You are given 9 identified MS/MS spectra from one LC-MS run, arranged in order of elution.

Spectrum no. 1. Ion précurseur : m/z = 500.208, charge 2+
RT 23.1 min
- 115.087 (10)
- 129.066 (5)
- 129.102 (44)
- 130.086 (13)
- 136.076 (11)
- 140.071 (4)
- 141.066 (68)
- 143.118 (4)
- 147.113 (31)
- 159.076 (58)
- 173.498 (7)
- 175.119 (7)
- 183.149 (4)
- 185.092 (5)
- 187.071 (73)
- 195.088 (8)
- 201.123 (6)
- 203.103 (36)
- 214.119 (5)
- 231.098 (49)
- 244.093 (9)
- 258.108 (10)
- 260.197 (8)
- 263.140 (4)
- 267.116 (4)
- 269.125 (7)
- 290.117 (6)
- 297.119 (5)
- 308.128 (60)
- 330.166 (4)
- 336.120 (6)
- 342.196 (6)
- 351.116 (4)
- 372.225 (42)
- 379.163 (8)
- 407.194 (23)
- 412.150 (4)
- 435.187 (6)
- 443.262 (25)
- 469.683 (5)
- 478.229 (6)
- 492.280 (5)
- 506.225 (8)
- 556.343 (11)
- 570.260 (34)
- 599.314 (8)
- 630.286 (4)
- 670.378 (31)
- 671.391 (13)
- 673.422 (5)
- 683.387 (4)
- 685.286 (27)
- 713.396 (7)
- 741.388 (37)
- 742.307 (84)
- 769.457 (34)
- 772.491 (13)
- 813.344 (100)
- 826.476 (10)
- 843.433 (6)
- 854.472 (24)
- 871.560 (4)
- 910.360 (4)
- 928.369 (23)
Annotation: int AG = 129.066, y1-H2O+ = 129.102, y1-NH3+ = 130.086, Y immonium = 136.076, y1+ = 147.113, a2+ = 159.076, b2+ = 187.071, int DAG = 244.093, b3+ = 258.108, int YV = 263.140, y2-H2O+ = 290.117, b4-H2O+ = 297.119, y2+ = 308.128, int GDY = 336.120, y3+ = 407.194, b5-H2O+ = 412.150, int GDYV = 435.187, y4+ = 570.260, y5+ = 685.286, y6+ = 742.307, y7+ = 813.344, y8-H2O+ = 910.360, y8+ = 928.369
Peptide: ADAGDYVC(+58.01)K
Assignment confidence: almost certain, 99%
Competing matches: none in contention
Modified residues: carboxymethylation on C8 | Share of listed intensity explained: 54% | Cleavages seen: 8 of 8
Probable second peptide in the scan: TEVNIAPGAK, charge 2, m/z 500.28; its peaks: b2+ = 231.098, b3+ = 330.166, y4+ = 372.225, y5+ = 443.262, y6+ = 556.343, y8+ = 769.457

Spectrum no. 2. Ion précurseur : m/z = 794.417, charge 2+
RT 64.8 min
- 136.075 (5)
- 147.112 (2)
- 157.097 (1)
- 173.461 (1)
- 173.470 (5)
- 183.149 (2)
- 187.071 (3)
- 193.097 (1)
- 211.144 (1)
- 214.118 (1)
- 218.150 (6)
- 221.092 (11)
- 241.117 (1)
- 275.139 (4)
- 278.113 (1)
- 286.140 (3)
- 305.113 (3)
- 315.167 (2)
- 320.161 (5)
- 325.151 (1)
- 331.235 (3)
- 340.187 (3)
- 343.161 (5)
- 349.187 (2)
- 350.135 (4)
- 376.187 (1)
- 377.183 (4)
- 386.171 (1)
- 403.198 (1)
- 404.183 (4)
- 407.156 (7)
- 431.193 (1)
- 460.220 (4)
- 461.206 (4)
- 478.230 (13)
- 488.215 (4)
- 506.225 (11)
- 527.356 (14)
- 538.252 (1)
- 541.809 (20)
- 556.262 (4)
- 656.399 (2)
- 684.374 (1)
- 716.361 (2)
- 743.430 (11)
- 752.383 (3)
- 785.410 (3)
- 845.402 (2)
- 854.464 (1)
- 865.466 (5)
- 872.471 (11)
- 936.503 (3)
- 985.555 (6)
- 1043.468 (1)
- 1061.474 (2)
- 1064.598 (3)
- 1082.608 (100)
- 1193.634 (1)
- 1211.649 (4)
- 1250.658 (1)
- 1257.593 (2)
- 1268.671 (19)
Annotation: Y immonium = 136.075, y1+ = 147.112, int GV = 157.097, int PL-CO = 183.149, int GE = 187.071, a2+ = 193.097, int PL = 211.144, int GVG = 214.118, y2+ = 218.150, b2+ = 221.092, int VGE = 286.140, b3+ = 320.161, y3+ = 331.235, int EPL = 340.187, int GVGE = 343.161, a4+ = 349.187, b4+ = 377.183, a5+ = 478.230, b5-H2O+ = 488.215, b5+ = 506.225, y5+ = 527.356, y10++ = 541.809, int PLESE = 556.262, y6+ = 656.399, y13++ = 684.374, b7+ = 716.361, y7+ = 743.430, precursor-H2O++ = 785.410, b8+ = 845.402, y8-H2O+ = 854.464, y8+ = 872.471, y9+ = 985.555, b10-H2O+ = 1043.468, b10+ = 1061.474, y10-H2O+ = 1064.598, y10+ = 1082.608, y11-H2O+ = 1193.634, y11+ = 1211.649, y12-H2O+ = 1250.658, b12+ = 1257.593, y12+ = 1268.671
Peptide: YGVGEPLESEPVIAK
Assignment confidence: almost certain, 99%
Competing matches: none in contention
Modified residues: none | Share of listed intensity explained: 84% | Cleavages seen: 12 of 14

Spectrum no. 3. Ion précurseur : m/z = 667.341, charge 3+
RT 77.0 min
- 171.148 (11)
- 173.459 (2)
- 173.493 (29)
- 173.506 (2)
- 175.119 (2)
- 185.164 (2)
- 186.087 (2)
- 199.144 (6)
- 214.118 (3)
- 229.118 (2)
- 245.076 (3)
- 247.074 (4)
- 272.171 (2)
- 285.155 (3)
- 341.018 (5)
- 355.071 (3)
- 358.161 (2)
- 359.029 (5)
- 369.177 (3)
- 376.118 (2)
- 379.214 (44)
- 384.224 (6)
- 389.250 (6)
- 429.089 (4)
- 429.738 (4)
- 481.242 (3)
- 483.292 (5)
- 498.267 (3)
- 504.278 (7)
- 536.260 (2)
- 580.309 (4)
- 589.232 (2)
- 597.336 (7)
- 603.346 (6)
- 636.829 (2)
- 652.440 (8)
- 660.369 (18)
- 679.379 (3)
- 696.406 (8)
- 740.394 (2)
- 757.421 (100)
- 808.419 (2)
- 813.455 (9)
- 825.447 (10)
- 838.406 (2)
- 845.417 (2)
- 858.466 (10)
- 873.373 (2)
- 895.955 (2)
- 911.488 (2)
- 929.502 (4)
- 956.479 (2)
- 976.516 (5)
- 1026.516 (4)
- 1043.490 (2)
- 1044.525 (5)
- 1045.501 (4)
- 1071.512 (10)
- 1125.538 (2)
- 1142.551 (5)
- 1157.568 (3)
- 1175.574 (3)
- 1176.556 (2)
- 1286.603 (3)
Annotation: a2+ = 171.148, y1+ = 175.119, int GQ = 186.087, b2+ = 199.144, int VN = 214.118, int VE = 229.118, int MD = 247.074, int VGQ = 285.155, int PGVD = 369.177, int EMD = 376.118, y7++ = 379.214, b4+ = 384.224, y3+ = 389.250, y8++ = 429.738, b5+ = 483.292, y4+ = 504.278, b6-NH3+ = 580.309, b6+ = 597.336, y5+ = 603.346, y6+ = 660.369, b7-NH3+ = 679.379, b7+ = 696.406, y7-NH3+ = 740.394, y7+ = 757.421, b8-NH3+ = 808.419, b8+ = 825.447, y8+ = 858.466, y9-H2O+ = 911.488, y9+ = 929.502, b9+ = 956.479, y10-H2O+ = 1026.516, y10+ = 1044.525, b10+ = 1071.512, b11+ = 1142.551, y11-H2O+ = 1157.568, y11+ = 1175.574, y12-H2O+ = 1286.603
Peptide: VVGQVNVEMDATPGVDLTR
Assignment confidence: almost certain, 99%
Competing matches: none in contention
Modified residues: none | Share of listed intensity explained: 74% | Cleavages seen: 15 of 18

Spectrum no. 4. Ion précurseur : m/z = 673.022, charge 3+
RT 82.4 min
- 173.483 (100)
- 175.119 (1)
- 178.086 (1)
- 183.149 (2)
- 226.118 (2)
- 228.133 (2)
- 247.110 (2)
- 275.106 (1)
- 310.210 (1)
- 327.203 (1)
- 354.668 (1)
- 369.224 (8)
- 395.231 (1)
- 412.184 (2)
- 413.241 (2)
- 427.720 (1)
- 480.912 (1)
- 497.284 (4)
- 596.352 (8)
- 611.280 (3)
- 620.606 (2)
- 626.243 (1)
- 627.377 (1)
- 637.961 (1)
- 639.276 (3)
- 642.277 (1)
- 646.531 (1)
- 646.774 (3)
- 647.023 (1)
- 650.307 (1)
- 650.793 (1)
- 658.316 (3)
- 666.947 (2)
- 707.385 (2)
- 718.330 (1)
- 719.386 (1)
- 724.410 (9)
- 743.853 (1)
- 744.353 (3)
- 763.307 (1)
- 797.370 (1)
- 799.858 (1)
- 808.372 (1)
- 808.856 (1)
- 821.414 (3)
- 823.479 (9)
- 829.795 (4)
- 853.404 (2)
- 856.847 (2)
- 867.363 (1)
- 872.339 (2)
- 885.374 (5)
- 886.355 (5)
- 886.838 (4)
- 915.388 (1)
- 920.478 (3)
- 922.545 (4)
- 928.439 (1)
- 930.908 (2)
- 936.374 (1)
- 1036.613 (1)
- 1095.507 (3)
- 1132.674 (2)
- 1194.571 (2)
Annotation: y1+ = 175.119, a2+ = 247.110, b2+ = 275.106, int PLV = 310.210, int VVQ = 327.203, y3+ = 369.224, int PQAD = 412.184, y4+ = 497.284, y5+ = 596.352, int PQADQA = 611.280, y6-NH3+ = 707.385, y6+ = 724.410, y7+ = 823.479, b8-H2O+ = 867.363, b8+ = 885.374, y8+ = 922.545, b10+ = 1095.507, y10+ = 1132.674, b11+ = 1194.571
Peptide: C(+58.01)LPQADQAPLVVQVQPPR
Assignment confidence: almost certain, 99%
Competing matches: none in contention
Modified residues: carboxymethylation on C1 | Share of listed intensity explained: 28% | Cleavages seen: 9 of 17

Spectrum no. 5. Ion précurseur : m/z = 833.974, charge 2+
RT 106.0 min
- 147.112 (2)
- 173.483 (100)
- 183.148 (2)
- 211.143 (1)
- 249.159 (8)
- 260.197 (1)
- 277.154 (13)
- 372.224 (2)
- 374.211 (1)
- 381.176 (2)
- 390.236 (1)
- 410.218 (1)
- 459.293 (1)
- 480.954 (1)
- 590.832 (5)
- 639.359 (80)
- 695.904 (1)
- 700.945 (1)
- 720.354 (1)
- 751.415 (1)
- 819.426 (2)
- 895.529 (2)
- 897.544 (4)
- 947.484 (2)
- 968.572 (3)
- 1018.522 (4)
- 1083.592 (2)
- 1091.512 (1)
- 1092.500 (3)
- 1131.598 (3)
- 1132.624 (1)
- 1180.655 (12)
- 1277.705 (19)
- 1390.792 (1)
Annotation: y1+ = 147.112, int LP-CO = 183.148, int LP = 211.143, a2+ = 249.159, y2+ = 260.197, b2+ = 277.154, b3-H2O+ = 372.224, int PPDA = 381.176, b3+ = 390.236, y4+ = 459.293, y11++ = 590.832, y12++ = 639.359, y13++ = 695.904, y8+ = 897.544, y9+ = 968.572, y10+ = 1083.592, y11+ = 1180.655, y12+ = 1277.705, y13+ = 1390.792
Peptide: YLLPPDAPELVQAIK
Assignment confidence: almost certain, 99%
Competing matches: none in contention
Modified residues: none | Share of listed intensity explained: 56% | Cleavages seen: 9 of 14

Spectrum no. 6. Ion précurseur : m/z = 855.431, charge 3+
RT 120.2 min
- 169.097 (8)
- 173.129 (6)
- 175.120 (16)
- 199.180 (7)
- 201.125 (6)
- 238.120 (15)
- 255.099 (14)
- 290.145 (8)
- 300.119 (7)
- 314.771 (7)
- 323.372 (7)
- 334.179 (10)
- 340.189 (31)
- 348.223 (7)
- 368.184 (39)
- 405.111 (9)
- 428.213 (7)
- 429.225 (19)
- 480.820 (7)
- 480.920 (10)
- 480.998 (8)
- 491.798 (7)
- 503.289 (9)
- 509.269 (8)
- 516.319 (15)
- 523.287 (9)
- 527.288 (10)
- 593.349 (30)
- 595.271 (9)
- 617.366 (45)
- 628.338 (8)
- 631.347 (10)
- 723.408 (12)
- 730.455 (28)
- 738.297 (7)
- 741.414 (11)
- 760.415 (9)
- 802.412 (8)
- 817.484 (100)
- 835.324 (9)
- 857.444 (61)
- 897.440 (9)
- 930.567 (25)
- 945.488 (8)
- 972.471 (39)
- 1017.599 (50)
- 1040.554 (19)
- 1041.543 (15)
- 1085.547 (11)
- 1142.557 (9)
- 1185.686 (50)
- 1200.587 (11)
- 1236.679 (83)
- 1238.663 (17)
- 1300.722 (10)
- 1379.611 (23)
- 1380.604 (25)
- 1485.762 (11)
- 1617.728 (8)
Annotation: int PA = 169.097, int TV-CO = 173.129, y1+ = 175.120, int TV = 201.125, y2+ = 290.145, int SDP = 300.119, b5-H2O+ = 428.213, y4+ = 516.319, b6-H2O+ = 527.288, y11++ = 593.349, y5+ = 617.366, b7-H2O+ = 628.338, y6+ = 730.455, b8-H2O+ = 741.414, y7+ = 817.484, y8+ = 930.567, b10+ = 945.488, y9+ = 1017.599, y11+ = 1185.686, y12+ = 1300.722, b14+ = 1379.611, b14+ 13C = 1380.604
Peptide: TGVSTVTLGEC(+58.01)ASDPASISLTLLDR
Assignment confidence: highly likely, 90%
Competing matches: none in contention
Modified residues: carboxymethylation on C11 | Share of listed intensity explained: 46% | Cleavages seen: 11 of 24

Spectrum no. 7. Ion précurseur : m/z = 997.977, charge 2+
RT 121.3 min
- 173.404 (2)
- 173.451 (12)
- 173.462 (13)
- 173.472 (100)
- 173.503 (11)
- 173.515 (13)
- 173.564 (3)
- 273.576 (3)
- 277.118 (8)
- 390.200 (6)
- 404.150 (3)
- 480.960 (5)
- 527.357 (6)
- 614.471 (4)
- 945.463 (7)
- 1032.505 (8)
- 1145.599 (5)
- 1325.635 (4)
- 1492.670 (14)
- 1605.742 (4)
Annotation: b2+ = 277.118, b3+ = 390.200, int C(+58.01)EL = 404.150, y5+ = 527.357, y9+ = 945.463, y10+ = 1032.505, y11+ = 1145.599, y14+ = 1492.670, y15+ = 1605.742
Peptide: FELLGC(+58.01)ELSGC(+58.01)AEPLGLK
Assignment confidence: highly likely, 90%
Competing matches: none in contention
Modified residues: carboxymethylation on C6 and carboxymethylation on C11 | Share of listed intensity explained: 27% | Cleavages seen: 7 of 17

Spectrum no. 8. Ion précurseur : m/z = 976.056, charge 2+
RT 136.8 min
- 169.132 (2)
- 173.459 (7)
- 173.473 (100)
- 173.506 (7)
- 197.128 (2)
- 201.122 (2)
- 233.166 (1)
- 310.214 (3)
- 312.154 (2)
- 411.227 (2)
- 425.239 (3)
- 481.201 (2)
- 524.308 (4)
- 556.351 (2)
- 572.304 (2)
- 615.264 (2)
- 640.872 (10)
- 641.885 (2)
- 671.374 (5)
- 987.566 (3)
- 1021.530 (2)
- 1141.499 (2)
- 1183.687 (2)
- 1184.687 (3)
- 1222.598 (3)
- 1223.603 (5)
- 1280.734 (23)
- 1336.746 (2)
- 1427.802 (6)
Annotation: int PVL = 310.214, b3+ = 312.154, b4+ = 411.227, int DPVL = 425.239, b5+ = 524.308, y12++ = 640.872, b6+ = 671.374, y9+ = 987.566, y11+ = 1183.687, y11+ 13C = 1184.687, y12+ = 1280.734, y13+ = 1427.802
Peptide: VDPVLFPPVPLFTAVPSR
Assignment confidence: highly likely, 90%
Competing matches: none in contention
Modified residues: none | Share of listed intensity explained: 31% | Cleavages seen: 6 of 17

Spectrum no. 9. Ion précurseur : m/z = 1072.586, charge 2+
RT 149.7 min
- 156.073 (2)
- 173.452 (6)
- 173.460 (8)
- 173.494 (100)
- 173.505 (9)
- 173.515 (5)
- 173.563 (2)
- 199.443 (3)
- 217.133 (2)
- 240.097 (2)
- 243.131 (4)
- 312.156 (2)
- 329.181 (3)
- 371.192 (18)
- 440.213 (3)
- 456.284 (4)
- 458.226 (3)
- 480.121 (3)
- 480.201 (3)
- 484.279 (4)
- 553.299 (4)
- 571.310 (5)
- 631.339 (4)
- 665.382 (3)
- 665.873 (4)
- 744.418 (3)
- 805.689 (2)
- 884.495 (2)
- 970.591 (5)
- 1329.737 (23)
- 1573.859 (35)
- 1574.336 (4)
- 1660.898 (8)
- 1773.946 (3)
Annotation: b2+ = 243.131, int QLS = 329.181, b3+ = 371.192, a4+ = 456.284, int EQLS = 458.226, b4+ = 484.279, b5-H2O+ = 553.299, b5+ = 571.310, y5+ = 631.339, y11++ = 665.382, y6+ = 744.418, y8+ = 970.591, y11+ = 1329.737, y13+ = 1573.859, y14+ = 1660.898, y15+ = 1773.946
Peptide: LEQLSPFPFDLLLQEVQK
Assignment confidence: highly likely, 90%
Competing matches: none in contention
Modified residues: none | Share of listed intensity explained: 44% | Cleavages seen: 8 of 17

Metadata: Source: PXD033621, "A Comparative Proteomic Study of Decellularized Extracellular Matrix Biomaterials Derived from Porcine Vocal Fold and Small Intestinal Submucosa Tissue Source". This sample is of Sus scrofa origin. Sample conditions: material: vocal fold; treatment: decellularized. Digestion of the proteins employed trypsin. Source instrument: Orbitrap Fusion.